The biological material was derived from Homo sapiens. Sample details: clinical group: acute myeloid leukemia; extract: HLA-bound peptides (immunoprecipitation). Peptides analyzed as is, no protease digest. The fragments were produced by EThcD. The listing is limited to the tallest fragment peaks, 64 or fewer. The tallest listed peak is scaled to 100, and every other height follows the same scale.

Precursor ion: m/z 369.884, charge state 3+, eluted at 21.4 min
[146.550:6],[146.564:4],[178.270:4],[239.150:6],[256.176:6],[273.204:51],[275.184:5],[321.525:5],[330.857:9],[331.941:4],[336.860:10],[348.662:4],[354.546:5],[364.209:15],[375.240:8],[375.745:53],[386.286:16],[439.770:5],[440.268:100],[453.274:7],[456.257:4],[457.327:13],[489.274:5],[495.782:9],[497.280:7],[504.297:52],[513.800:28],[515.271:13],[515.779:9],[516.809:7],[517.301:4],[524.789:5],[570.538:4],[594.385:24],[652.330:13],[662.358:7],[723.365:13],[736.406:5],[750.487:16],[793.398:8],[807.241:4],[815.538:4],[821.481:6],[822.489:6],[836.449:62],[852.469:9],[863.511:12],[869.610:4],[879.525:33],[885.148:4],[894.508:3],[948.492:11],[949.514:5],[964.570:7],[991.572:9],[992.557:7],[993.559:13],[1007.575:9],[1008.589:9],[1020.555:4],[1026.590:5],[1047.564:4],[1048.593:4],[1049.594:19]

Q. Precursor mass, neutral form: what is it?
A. It is 1106.630 Da, since (m/z − 1.00728) × 3 gives that value.

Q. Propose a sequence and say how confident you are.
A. VRLAHREQV
Confidence in the match: 0.99

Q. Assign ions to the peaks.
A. {"b2-NH3": 239.150, "b2": 256.176, "c2": 273.204, "y8+++": 336.860, "precursor-NH3+++": 364.209, "c6++": 375.745, "c3": 386.286, "c7++": 440.268, "c4": 457.327, "b8++": 495.782, "c8++": 504.297, "z4": 515.271, "c5": 594.385, "z5": 652.330, "z6": 723.365, "c6": 750.487, "z7": 836.449, "y7": 852.469, "c7": 879.525, "z8": 992.557, "z8+H": 993.559, "c8": 1007.575}